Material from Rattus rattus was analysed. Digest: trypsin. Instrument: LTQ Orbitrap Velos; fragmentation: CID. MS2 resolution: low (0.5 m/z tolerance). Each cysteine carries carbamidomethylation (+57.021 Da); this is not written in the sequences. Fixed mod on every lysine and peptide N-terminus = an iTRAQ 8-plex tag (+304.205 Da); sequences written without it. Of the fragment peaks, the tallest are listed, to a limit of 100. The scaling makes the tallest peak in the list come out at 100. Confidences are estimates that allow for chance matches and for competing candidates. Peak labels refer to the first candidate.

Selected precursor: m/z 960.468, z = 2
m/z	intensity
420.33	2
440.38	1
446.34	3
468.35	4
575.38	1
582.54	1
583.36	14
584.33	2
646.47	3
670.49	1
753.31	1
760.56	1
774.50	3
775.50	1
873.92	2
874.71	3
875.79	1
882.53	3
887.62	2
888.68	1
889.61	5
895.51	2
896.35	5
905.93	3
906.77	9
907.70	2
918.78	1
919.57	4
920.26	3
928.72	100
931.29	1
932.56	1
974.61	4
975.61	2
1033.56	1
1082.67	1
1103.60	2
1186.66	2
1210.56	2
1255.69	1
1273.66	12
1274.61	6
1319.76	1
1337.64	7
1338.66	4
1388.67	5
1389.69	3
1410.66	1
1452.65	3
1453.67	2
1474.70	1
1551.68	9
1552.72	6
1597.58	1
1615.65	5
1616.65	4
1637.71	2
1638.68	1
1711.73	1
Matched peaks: 446.34 (y4); 575.38 (y5 +E); 646.47 (y6 +A); 774.50 (y7 +Q); 887.62 (y8 +I); 974.61 (y9 +S); 1103.60 (y10 +E); 1337.64 (y12 +SM(ox)); 1452.65 (y13 +D); 468.35 (b1 +Y); 583.36 (b2 +D); 1274.61 (b8); 1474.70 (b10 +AE); 584.33 (b2 13C); 775.50 (y7 13C); 888.68 (y8 13C); 975.61 (y9 13C); 1338.66 (y12 13C); 1453.67 (y13 13C)
Suggested sequence: YDSM(ox)ESIQAELSAR [0.99]
Modified residues: oxidation on M4
Formula: C73[13C]7H130N21[15N]O30S
Calculated mass: 1918.9249 Da
Matched intensity: 24%
Bonds covered: 9 of 13
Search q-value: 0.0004